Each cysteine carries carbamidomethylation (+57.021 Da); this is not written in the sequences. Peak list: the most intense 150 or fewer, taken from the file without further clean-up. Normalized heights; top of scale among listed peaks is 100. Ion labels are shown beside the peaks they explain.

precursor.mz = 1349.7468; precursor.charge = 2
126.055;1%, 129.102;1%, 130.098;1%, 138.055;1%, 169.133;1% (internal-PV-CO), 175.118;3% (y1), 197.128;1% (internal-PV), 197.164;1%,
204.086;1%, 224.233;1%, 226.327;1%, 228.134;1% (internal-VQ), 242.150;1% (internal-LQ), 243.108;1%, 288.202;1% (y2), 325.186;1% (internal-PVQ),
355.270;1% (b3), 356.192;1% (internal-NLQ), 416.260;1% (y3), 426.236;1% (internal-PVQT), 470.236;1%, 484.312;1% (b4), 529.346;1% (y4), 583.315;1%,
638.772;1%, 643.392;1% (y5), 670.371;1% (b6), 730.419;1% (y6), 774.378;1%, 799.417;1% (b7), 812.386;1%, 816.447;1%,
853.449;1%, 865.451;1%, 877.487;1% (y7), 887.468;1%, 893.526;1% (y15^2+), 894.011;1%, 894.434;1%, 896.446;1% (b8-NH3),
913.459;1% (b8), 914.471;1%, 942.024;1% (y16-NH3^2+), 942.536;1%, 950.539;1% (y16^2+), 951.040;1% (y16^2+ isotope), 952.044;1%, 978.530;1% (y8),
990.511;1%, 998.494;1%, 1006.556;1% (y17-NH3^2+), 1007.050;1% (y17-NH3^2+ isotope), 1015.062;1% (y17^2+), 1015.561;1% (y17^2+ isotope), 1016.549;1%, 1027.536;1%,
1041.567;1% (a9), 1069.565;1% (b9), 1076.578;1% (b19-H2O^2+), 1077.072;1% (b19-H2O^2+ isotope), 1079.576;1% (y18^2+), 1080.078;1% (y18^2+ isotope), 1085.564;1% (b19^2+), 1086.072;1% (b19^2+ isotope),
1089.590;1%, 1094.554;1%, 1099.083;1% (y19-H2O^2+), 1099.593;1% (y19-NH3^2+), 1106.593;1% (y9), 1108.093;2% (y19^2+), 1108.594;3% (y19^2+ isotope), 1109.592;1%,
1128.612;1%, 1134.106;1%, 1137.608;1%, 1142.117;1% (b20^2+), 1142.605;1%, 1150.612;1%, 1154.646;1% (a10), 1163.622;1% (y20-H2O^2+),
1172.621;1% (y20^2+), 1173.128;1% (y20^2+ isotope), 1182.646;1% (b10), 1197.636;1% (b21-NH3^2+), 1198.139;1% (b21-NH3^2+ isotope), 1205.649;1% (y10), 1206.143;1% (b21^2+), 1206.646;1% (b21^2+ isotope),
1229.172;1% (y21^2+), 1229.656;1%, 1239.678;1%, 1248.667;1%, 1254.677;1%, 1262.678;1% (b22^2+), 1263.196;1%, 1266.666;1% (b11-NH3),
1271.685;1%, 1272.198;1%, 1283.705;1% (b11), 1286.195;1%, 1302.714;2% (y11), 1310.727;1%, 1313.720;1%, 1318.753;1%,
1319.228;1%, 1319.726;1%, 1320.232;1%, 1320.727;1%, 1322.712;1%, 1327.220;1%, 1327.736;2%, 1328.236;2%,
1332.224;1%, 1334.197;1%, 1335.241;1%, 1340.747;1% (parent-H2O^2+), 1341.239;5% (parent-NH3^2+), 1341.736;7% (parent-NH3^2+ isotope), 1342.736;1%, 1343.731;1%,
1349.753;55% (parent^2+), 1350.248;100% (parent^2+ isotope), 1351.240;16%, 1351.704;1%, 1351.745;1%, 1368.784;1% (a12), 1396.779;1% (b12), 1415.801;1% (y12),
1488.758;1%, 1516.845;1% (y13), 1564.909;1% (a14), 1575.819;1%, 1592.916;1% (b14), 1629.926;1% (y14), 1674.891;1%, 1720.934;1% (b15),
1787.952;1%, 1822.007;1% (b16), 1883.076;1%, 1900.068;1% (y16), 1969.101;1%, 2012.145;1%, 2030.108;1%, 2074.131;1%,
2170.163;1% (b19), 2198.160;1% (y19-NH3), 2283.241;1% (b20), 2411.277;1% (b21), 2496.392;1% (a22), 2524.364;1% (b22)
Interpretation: KLLEGEENRITIPVQTFSNLQIR (99%)
Elemental formula: C119H200N34O37; Mass error: -0.9 ppm; Share of listed intensity explained: 87%; Protein: Glial fibrillary acidic protein (Gfap, P47819); Precursor neutral mass: 2697.479 Da; Order not shown by the fragments: K1-L2

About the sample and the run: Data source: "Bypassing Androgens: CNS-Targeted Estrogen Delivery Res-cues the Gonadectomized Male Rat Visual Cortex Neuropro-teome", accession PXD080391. Sample from Rattus norvegicus. Visual cortex homogenized in 8 M urea, reduced, alkylated, trypsin digested, C18 cleanup; nanoLC on PepMap Neo C18 with Orbitrap Exploris 480, positive mode, DDA (90 min gradient) and DIA (60 min, variable 8 m/z windows). Proteins were cut into peptides with trypsin. The spectra were recorded on Orbitrap Exploris 480.